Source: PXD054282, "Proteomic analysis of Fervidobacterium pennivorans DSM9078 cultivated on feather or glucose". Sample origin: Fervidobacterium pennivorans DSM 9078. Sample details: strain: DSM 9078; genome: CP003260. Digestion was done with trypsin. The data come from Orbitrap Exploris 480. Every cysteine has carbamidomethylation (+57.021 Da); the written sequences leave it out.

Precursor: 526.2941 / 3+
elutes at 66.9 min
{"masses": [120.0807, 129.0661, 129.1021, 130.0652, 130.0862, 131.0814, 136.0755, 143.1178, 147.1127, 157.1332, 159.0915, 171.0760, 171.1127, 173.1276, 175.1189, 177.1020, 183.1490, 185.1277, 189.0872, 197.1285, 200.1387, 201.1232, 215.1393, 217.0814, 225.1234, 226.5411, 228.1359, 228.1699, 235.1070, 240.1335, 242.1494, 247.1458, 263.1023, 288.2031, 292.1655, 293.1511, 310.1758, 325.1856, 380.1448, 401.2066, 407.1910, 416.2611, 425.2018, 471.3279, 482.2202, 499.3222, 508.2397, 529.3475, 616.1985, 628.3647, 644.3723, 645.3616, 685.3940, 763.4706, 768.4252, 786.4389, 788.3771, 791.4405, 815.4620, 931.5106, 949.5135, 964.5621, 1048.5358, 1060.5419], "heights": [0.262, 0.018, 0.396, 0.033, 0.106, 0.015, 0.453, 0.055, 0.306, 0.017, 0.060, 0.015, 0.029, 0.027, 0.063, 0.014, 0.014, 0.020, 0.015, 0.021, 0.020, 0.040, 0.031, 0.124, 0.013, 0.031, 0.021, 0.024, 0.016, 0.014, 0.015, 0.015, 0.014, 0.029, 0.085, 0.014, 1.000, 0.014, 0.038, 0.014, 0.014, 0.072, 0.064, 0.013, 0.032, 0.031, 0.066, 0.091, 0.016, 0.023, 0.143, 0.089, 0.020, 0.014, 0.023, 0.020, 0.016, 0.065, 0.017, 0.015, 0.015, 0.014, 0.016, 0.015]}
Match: KVTGLEGTFDIQIR
Assignment confidence: 99%
Not ruled out: -
Mods: none; Theoretical neutral mass: 1575.8621 Da; Error: -1.0 ppm; Share of listed intensity explained: 21%; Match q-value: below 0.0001; Source protein: Small ribosomal subunit protein uS9 (rpsI, H9U9R5); Location: 55-68; Species: Fervidobacterium pennivorans; Measured neutral mass: 1575.860 Da; Residues the ladder does not order: K1-V2, T3-L5
Explained peaks: {"y1": 175.12, "y2": 288.20, "y3": 416.26, "y4": 529.35, "y5": 644.37, "y6": 791.44, "y8": 949.51, "b2": 228.17, "b5": 499.32, "b6": 628.36, "b7": 685.39, "b8": 786.44, "b10": 1048.54, "y8-H2O": 931.51, "y9-H2O": 1060.54, "b8-H2O": 768.43, "a5": 471.33, "Imm-F": 120.08}